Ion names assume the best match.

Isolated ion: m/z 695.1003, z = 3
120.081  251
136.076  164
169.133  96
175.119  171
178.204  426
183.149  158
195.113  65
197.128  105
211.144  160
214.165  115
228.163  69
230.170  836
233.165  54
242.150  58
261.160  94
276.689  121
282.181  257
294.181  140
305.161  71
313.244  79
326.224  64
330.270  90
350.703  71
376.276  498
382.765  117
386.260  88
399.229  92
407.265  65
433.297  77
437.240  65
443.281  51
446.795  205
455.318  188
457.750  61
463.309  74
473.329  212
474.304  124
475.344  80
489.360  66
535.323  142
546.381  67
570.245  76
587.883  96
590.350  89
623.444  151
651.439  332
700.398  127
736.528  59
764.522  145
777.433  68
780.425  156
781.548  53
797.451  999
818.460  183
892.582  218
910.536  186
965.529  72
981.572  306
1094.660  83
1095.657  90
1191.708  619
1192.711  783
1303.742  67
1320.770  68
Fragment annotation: y1 +R 175.12, y4 +LSV 474.30, y6 +PE 700.40, y6++ 350.70, y7 +P 797.45, y7++ 399.23, y8 +L 910.54, y9 +A 981.57, y10 +L 1094.66, y11 +P 1191.71, b2 +K[+229.1629]P 455.32, b2++ 228.16, b3++ +P 276.69, b4 +V 651.44, b4++ 326.22, b5 +L 764.52, b5++ 382.77, b6 +Q 892.58, b6++ 446.80, y7-NH3 780.43, a1 330.27, a4 623.44, a5 736.53, internal-PV-CO 169.13, internal-PL-CO 183.15, internal-PP 195.11, internal-PV 197.13, internal-PL 211.14, internal-LQ 242.15, internal-PLA 282.18, internal-PPV 294.18, internal-PPVL 407.27, internal-LPPE 437.24, internal-PPVLQ 535.32, intact tag 230.17, y10 13C 1095.66, y11 13C 1192.71
Sequence: K[+229.1629]PPVLQPLALPPELSVR [firm, 98%]
Chemical formula: C95[13C]4H168N23[15N]O24
Theoretical neutral mass: 2082.2768 Da
Precursor mass error: +1.1 ppm
Bonds covered: 12 of 16
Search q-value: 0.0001
Order not shown by the fragments: K1-P2, P12-E13, L14-V16

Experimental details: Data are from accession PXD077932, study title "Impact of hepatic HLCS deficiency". The origin of the sample is Mus musculus. Recorded for this sample: run type: fraction series; material: liver; genotype: Hlcs floxed; time: 24 h fasted; tmt mix: eGFP-injected control and iCre-injected Hlcs liver knockout; fraction: 10. Digested with trypsin. Note that the data were acquired on Orbitrap Fusion Lumos with HCD fragmentation.